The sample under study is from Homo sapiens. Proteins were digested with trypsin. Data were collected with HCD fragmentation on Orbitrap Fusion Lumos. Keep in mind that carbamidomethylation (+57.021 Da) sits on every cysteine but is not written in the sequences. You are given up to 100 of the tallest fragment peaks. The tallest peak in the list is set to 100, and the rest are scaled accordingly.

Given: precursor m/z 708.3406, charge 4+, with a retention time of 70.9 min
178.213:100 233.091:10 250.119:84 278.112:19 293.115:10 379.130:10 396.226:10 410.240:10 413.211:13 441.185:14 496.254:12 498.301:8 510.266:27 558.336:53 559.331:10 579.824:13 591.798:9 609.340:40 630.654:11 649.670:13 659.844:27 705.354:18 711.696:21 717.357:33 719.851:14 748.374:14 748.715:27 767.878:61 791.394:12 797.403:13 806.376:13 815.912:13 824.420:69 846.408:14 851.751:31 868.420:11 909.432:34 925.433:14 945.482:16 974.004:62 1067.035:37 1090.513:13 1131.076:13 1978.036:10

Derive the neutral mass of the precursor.
2829.333 Da, the result of (m/z minus 1.00728) times 4.

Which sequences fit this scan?
NYYEQWGK[GG]LTDCVVMRDPASKR
Probability: 99%

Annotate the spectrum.
y5	558.336
y10++	579.824
y11++	659.844
y12++	717.357
y13++	767.878
y14++	824.420
y15++	945.482
y15+++	630.654
y16++	974.004
y16+++	649.670
y17++	1067.035
y17+++	711.696
y18++	1131.076
y19+++	797.403
y20+++	851.751
b2	278.112
b3	441.185
y14-NH3++	815.912
a2	250.119
internal YE	293.115

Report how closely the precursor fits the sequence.
The computed m/z is 708.3404; the error is therefore +0.2 ppm.

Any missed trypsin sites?
Count: 2. Location: after R16 and K21.

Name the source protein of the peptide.
Heterogeneous nuclear ribonucleoproteins A2/B1 (HNRNPA2B1, P22626), residues 39 to 60.

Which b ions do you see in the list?
b2 and b3.